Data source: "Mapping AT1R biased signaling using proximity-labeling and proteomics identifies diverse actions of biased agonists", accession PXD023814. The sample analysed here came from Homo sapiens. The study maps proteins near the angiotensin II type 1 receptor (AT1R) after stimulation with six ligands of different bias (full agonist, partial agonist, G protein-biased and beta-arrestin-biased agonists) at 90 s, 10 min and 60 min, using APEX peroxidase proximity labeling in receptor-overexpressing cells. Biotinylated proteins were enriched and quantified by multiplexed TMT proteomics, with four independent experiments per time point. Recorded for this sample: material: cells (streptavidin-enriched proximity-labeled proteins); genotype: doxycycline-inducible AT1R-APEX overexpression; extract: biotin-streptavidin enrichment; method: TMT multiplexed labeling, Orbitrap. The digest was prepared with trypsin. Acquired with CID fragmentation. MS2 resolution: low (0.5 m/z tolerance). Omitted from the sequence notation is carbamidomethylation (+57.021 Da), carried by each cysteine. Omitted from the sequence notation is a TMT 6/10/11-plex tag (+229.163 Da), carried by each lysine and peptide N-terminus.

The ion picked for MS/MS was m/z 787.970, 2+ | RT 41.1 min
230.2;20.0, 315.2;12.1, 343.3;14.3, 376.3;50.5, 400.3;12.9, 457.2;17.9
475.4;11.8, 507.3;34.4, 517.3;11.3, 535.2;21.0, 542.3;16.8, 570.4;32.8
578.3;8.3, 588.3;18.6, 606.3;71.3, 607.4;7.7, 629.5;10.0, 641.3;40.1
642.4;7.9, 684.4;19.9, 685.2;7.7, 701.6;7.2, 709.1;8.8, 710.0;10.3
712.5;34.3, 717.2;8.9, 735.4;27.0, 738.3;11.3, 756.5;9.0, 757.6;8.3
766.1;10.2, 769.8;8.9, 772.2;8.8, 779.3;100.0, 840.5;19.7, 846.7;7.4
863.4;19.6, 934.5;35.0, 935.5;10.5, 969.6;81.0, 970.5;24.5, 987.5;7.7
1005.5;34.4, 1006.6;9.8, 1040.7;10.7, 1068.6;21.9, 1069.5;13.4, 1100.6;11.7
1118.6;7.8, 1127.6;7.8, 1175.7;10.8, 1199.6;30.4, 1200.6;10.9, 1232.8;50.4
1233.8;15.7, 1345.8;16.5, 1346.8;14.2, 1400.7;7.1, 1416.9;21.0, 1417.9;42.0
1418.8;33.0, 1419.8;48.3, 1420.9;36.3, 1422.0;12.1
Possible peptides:
1) SMSAPGNLLVK: secure, 99%
Modifications: only the fixed ones
Molecular formula: C64[13C]8H125N15[15N]2O19S
Theoretical neutral mass: 1573.9267 Da
Explained intensity: 44%
Backbone bonds with an ion: 7 of 10
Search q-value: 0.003
Protein: Calcium/calmodulin-dependent protein kinase kinase 1 (CAMKK1, Q8N5S9)
Position in protein: 473-483
Protein's organism: Homo sapiens
Precursor neutral mass: 1573.925 Da
Residues the ladder does not order: S1-M2, P5-N7
Fragment ions:
230.2;20.0 [none], 315.2;12.1 [none], 343.3;14.3 [none], 376.3;50.5 [y1], 400.3;12.9 [none], 457.2;17.9 [y2-H2O]
475.4;11.8 [y2], 507.3;34.4 [a3], 517.3;11.3 [b3-H2O], 535.2;21.0 [b3], 542.3;16.8 [none], 570.4;32.8 [y3-H2O]
578.3;8.3 [a4], 588.3;18.6 [b4-H2O or y3], 606.3;71.3 [b4], 607.4;7.7 [b4 13C], 629.5;10.0 [none], 641.3;40.1 [none]
642.4;7.9 [none], 684.4;19.9 [y4-NH3], 685.2;7.7 [b5-H2O], 701.6;7.2 [y4], 709.1;8.8 [none], 710.0;10.3 [none]
712.5;34.3 [none], 717.2;8.9 [none], 735.4;27.0 [none], 738.3;11.3 [none], 756.5;9.0 [none], 757.6;8.3 [none]
766.1;10.2 [none], 769.8;8.9 [none], 772.2;8.8 [none], 779.3;100.0 [precursor-H2O²⁺], 840.5;19.7 [none], 846.7;7.4 [none]
863.4;19.6 [none], 934.5;35.0 [none], 935.5;10.5 [none], 969.6;81.0 [y7], 970.5;24.5 [y7 13C], 987.5;7.7 [b8]
1005.5;34.4 [none], 1006.6;9.8 [none], 1040.7;10.7 [y8], 1068.6;21.9 [none], 1069.5;13.4 [none], 1100.6;11.7 [b9]
1118.6;7.8 [none], 1127.6;7.8 [y9], 1175.7;10.8 [none], 1199.6;30.4 [b10], 1200.6;10.9 [b10 13C], 1232.8;50.4 [none]
1233.8;15.7 [none], 1345.8;16.5 [none], 1346.8;14.2 [none], 1400.7;7.1 [none], 1416.9;21.0 [none], 1417.9;42.0 [none]
1418.8;33.0 [none], 1419.8;48.3 [none], 1420.9;36.3 [none], 1422.0;12.1 [none]